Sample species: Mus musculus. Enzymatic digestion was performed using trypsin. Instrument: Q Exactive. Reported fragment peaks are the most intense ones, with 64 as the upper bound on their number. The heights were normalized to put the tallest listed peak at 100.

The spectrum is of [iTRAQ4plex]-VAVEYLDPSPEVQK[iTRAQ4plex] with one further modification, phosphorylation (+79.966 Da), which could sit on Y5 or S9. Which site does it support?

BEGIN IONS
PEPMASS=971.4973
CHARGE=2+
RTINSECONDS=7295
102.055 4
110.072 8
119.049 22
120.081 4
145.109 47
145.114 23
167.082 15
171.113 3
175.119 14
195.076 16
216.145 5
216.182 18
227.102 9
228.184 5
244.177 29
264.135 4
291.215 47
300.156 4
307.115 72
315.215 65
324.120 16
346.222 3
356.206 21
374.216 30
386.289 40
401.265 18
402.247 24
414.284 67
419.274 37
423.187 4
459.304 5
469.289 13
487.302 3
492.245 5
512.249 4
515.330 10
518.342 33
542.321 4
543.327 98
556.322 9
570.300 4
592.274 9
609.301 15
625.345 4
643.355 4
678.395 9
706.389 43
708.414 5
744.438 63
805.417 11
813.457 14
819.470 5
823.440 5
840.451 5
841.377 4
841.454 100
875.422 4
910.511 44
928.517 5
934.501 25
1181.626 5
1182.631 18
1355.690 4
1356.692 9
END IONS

The peptide is [iTRAQ4plex]-VAVEYLDPS[Phospho]PEVQK[iTRAQ4plex]; the site is S9. Placement on S9 fits b5 at 706.389, b6 at 819.470 and b7 at 934.501; placement on Y5 does not.

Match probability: 99%
Peak assignments:
* 543.327 = b4
* 414.284 = b3
* 315.215 = b2
* 744.438 = y5
* 145.109 = tag ion
* 291.215 = y1
* 910.511 = y7-H3PO4
* 706.389 = b5
* 386.289 = a3
* 419.274 = y2
* 518.342 = y3
* 244.177 = b1
* 934.501 = b7
* 402.247 = y2-NH3
* 216.182 = a1
* 401.265 = y2-H2O
* 813.457 = y6-H3PO4
* 515.330 = a4
* 678.395 = a5
* 227.102 = internal-PE
* 819.470 = b6
* 300.156 = internal-AVE
* 102.055 = imm E
* 171.113 = internal-AV